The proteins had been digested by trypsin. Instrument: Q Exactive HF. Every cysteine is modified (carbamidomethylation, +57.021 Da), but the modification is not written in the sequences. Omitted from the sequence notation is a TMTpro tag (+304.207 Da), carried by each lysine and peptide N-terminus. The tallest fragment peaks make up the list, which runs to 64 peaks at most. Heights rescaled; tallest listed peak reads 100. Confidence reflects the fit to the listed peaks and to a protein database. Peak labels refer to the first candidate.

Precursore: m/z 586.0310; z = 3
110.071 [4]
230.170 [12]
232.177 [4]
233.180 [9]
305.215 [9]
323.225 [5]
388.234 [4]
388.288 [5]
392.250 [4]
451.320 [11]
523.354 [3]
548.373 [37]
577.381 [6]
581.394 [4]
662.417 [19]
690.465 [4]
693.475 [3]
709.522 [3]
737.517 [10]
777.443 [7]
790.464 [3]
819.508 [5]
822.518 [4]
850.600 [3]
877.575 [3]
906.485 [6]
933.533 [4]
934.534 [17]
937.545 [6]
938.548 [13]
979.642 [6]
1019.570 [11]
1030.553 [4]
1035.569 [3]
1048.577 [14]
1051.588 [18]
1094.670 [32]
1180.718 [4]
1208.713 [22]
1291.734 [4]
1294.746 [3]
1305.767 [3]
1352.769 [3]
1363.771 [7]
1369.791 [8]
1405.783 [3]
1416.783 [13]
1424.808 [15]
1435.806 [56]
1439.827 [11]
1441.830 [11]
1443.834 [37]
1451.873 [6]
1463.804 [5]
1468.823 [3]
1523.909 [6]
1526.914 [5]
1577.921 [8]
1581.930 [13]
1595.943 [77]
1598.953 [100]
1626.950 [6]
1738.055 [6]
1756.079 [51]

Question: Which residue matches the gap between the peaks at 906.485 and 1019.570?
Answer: It works out to 113.085, which fits leucine or isoleucine (L/I) (residue mass 113.084).

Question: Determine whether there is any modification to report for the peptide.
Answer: No, none to report.

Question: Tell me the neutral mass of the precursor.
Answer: With 1.00728 as the proton mass, (m/z − 1.00728) × 3 = 1755.071 Da.

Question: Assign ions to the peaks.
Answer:
mz,ion
451.320,y_1 +K
548.373,y_2 +P
662.417,y_3 +N
777.443,y_4 +D
906.485,y_5 +E
1019.570,y_6 +L
737.517,b_1 +K
850.600,b_2 +L
979.642,b_3 +E
1094.670,b_4 +D
1208.713,b_5 +N
1305.767,b_6 +P
709.522,a_1
1180.718,a_5
1756.079,parent
305.215,cleaved tag

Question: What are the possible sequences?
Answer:
* KLEDNPK (0.99)

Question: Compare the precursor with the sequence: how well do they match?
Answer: Using the theoretical m/z of 586.0310, one obtains an error of 0.0 ppm.

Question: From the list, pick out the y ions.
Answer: y1, y2, y3, y4, y5 and y6.

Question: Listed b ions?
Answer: b1, b2, b3, b4, b5 and b6.

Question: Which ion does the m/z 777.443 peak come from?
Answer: The signal at m/z 777.443 is annotated y_4: the last 4 residues (DNPK), charge 1+.